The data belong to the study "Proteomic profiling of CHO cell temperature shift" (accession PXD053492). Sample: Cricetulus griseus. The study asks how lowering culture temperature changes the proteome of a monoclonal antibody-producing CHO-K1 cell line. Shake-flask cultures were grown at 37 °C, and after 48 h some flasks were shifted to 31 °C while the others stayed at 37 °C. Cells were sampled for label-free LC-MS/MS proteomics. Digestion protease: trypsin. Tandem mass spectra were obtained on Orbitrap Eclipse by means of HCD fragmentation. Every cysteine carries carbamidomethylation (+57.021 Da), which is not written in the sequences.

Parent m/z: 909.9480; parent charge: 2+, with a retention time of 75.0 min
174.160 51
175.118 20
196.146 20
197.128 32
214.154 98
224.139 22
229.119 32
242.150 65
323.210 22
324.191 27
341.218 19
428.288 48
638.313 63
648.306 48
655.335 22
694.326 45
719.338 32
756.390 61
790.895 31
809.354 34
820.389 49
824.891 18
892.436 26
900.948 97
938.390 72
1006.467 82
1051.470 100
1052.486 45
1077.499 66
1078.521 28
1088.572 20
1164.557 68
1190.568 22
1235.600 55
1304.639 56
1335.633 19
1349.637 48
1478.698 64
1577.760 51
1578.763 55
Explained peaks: {"214.154": "a2", "224.139": "b2-H2O", "229.119": "VE internal", "242.150": "b2", "323.210": "b3-H2O", "324.191": "b3-NH3", "341.218": "b3", "638.313": "b6-NH3", "655.335": "b6", "694.326": "y6", "809.354": "y7", "900.948": "precursor-H2O++", "938.390": "y8", "1051.470": "y9", "1164.557": "y10", "1235.600": "y11", "1349.637": "y12", "1478.698": "y13", "1577.760": "y14", "1578.763": "y14 M+1"}
Rank 1: QIVENALLEDSTTEEK
Confidence in the match: confident, 99%
PTMs: none
Theoretical neutral mass: 1817.8895 Da
Intensity explained: 58%
Backbone bonds with an ion: 9 of 15
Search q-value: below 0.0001
Observed mass: 1817.881 Da
Residues whose order the peaks leave open: Q1-I2, S11-K16